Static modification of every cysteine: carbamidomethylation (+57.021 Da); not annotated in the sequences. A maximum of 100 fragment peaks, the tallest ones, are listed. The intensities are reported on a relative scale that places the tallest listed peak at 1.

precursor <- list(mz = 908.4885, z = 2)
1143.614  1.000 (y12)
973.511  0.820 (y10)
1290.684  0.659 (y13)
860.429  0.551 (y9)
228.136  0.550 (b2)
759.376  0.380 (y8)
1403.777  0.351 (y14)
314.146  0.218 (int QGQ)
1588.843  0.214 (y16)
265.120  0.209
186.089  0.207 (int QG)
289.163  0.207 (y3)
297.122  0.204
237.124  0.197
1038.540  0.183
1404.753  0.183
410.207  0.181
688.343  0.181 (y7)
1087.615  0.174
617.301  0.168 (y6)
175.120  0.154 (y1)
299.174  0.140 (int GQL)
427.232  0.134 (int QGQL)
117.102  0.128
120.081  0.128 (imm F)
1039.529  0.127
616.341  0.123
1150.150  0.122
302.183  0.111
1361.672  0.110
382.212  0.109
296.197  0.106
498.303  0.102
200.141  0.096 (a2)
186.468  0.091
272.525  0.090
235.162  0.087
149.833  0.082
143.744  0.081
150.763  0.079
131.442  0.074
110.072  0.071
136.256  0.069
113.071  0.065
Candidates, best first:
1) VQGQLFGILTAAAQEGGR, probability 99%
Modified residues: none; Elemental formula: C79H130N24O25; Calculated mass: 1814.9639 Da; Bond coverage: 11 of 17; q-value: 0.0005; Source protein: Mitochondria-eating protein (SPATA18, Q8TC71); Residues: 50-67; Residues the ladder does not order: V1-Q2, G3-Q4, G7-I8, A13-E15

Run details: In terms of species, the sample is from Homo sapiens. Sample conditions: material: sperm; extract: acid-extracted protamines, gel bands of protamine 1 and 2. The sample was digested using trypsin. The data come from Orbitrap Fusion Lumos.